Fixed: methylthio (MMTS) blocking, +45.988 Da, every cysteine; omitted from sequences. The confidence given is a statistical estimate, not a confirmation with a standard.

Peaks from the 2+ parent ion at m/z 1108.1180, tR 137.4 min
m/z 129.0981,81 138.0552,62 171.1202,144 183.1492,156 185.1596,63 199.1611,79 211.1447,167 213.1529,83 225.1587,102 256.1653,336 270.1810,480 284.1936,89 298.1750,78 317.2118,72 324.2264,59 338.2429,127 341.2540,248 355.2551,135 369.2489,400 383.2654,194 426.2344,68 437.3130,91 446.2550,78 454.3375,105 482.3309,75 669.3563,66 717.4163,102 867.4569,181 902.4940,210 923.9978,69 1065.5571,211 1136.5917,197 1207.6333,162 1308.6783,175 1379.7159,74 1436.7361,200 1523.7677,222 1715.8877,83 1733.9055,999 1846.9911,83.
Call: IGVVLPLSGATAAYGQSALEGIK
Match probability: 0.65
Next best: LGVVLPLSGATAAYGQSALEGIK (0.35)
The sequence fits with Ile and with Leu.
Measured neutral mass: 2214.221 Da
Marked peaks (first sequence): 183.1492: internal-LP-CO, 211.1447: internal-LP, 256.1653: internal-GVV, 270.1810: b3, 298.1750: internal-PLS, 324.2264: internal-LPL, 341.2540: a4, 369.2489: b4, 426.2344: internal-PLSGA, 454.3375: a5, 482.3309: b5, 717.4163: y7, 867.4569: y18++, 902.4940: y9, 923.9978: y19++, 1065.5571: y10, 1136.5917: y11, 1207.6333: y12, 1308.6783: y13, 1379.7159: y14, 1436.7361: y15, 1523.7677: y16, 1715.8877: y18-H2O, 1733.9055: y18, 1846.9911: y19

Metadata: Sample origin: Campylobacter jejuni subsp. jejuni 81116. Periplasmic extracts (TSE osmotic shock), TCA precipitation, TCEP reduction, MMTS blocking, trypsin digestion, Oasis SPE; nanoAcquity UPLC BEH C18 (160 min ACN gradient) coupled to Q Exactive; pooled samples also measured in three m/z ranges. Experimental condition: strain: 81116; genome: CP000814; material: cells; extract: periplasmic proteins (osmotic shock, TCA precipitation); medium: BHI with 5% fetal bovine serum; time: 16-18 h; setting: microaerobic, 37 °C. The enzyme used for digestion was trypsin. These spectra were measured on Q Exactive.